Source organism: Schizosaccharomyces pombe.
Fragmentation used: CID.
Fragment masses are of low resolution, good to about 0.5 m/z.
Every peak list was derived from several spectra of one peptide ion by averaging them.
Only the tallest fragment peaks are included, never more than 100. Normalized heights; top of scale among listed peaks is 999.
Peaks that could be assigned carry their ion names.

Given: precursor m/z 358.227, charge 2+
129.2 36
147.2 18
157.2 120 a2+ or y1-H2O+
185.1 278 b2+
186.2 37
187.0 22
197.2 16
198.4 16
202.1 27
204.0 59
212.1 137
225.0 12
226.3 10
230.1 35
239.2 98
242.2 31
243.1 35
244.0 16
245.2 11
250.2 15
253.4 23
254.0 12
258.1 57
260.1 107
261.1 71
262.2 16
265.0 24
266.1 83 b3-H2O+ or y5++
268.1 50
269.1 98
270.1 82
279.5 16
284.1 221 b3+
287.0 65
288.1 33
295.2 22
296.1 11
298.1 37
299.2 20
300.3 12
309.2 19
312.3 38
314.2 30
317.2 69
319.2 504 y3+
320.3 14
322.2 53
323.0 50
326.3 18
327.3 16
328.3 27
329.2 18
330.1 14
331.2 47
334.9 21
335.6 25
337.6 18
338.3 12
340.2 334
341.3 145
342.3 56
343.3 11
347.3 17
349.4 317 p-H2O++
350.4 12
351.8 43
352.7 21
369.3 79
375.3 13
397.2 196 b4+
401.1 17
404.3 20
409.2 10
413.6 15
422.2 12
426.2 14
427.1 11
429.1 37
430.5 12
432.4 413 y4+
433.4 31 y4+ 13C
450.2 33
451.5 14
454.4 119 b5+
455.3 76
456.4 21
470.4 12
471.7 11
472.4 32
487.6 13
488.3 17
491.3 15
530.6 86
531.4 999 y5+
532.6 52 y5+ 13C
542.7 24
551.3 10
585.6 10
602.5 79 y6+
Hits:
  IAVLGSR	95%
Mods: none
Chemical formula: C31H58N10O9
Calculated monoisotopic mass: 714.4388 Da
Cleavages seen: 5 of 6
Species: Schizosaccharomyces pombe
Order not shown by the fragments: S6-R7